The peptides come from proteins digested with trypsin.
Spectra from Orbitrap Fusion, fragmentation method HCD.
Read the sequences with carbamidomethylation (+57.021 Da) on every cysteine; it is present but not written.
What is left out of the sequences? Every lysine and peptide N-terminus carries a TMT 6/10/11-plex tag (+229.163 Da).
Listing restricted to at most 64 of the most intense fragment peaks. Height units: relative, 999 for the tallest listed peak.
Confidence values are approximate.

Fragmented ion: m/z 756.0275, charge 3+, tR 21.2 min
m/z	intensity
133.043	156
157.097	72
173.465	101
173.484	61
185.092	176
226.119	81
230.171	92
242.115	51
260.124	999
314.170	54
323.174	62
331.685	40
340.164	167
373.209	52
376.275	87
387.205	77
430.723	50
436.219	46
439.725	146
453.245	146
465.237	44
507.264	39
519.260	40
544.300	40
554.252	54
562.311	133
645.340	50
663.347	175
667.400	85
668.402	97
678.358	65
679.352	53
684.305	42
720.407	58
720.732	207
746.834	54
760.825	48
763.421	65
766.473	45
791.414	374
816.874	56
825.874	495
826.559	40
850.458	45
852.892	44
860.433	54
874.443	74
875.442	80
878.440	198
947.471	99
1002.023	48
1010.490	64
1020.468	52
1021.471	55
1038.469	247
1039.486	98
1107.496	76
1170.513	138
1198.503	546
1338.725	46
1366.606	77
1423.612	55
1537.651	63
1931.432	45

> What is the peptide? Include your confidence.
TSGSTQSCCPAGNIAATLPSG
Probability: 99%
Next best: none found

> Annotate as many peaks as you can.
ion	m/z
y3	260.124
b9	1198.503
b6	791.414
b8	1038.469
b7	878.440
int. PS	185.092
b5	663.347
int. PAGN	340.164
immonium C(cam)	133.043
int. PAGNI	453.245
a9	1170.513
b4	562.311
cleaved tag	230.171
int. PAG	226.119
b11	1366.606
int. PS-CO	157.097
b13	1537.651
b12	1423.612
b8-H2O isotope	1021.471
b7-H2O	860.433
y4	373.209
b8-H2O	1020.468
y3-H2O	242.115
b5-H2O	645.340
b4-H2O	544.300